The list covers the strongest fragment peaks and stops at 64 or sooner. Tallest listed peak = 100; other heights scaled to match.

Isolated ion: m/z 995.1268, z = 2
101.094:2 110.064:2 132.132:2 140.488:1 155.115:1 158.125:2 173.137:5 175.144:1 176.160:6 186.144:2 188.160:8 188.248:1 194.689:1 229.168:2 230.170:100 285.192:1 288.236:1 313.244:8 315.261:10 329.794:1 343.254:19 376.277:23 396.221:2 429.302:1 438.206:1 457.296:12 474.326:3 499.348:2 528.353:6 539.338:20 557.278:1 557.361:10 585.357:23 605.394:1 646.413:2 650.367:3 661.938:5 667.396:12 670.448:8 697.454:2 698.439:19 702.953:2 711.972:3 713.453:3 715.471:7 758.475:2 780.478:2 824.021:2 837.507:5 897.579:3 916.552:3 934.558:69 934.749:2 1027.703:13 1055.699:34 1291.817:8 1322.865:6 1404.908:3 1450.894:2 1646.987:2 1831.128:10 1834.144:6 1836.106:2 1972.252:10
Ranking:
  (+229.16)-LNQLK(+229.16)PGLQYK(+229.16) - 0.99
Modifications: a TMT 6/10/11-plex tag on the N-terminus, a TMT 6/10/11-plex tag on K5 and a TMT 6/10/11-plex tag on K11 | Theoretical neutral mass: 1988.2391 Da | Matched intensity: 80% | Bonds covered: 10 of 10 | Protein: Interleukin enhancer-binding factor 3 (ILF3, Q12906)
Peak assignments: y1+ +K(+229.16) 376.277; y2+ +Y 539.338; y3+ +Q 667.396; y4+ +L 780.478; y5+ +G 837.507; y6+ +P 934.558; y7+ +K(+229.16) 1291.817; y7++ 646.413; y8+ +L 1404.908; y8++ 702.953; y10+ +NQ 1646.987; b1+ +(+229.16)-L 343.254; b2+ +N 457.296; b3+ +Q 585.357; b4+ +L 698.439; b5+ +K(+229.16) 1055.699; b5++ 528.353; b7++ +PG 605.394; b8+ +L 1322.865; b8++ 661.938; b9+ +Q 1450.894; y3-NH3+ 650.367; y9-NH3++ 758.475; a1+ 315.261; a2+ 429.302; a3+ 557.361; a4+ 670.448; a5+ 1027.703; int NQLK(+229.16) 713.453; tag ion 230.170

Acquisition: The sample was obtained from Homo sapiens. Protease used: trypsin. MS used: Q Exactive.